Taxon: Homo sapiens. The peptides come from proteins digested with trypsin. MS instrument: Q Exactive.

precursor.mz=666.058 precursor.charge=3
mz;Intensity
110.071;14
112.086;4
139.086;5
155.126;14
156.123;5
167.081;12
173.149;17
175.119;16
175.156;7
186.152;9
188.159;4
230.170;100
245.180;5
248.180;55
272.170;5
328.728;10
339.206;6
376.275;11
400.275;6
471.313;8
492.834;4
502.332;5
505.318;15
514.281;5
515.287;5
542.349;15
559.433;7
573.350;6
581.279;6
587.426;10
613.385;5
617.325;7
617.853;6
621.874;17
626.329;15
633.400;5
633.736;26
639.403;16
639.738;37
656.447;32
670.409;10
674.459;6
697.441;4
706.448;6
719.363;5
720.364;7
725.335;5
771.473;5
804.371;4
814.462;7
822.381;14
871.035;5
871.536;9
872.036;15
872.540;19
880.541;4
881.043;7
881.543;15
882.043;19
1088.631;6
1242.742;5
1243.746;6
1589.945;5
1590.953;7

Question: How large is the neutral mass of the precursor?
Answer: First m/z − 1.00728, then × 3: 1995.152 Da.

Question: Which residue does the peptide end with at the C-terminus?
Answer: K, lysine.

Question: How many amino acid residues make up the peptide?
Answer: Length: 9 residues.

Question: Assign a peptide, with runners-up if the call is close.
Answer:
1. [+229.1629]-K[+229.1629]S[+79.9663]PPK[+229.1629]ADEK[+229.1629], probability 99%

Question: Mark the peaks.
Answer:
mz,ion
230.170,cleaved tag
656.447,b2-H3PO4
621.874,y7^2
505.318,y2
376.275,y1
328.728,b2-H3PO4^2
587.426,b1
559.433,a1
573.350,y6^2
1243.746,y7 13C
633.400,precursor-H3PO4^3
1242.742,y7
697.441,b7-H3PO4^2

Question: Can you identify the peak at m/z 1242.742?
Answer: The peak at m/z 1242.742 comes from y7, that is, the last 7 residues (PPKADEK), charge 1+.

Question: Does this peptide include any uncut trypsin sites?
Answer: 2: after K1 and K5.

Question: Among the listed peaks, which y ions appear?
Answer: y1, y2, y6 and y7.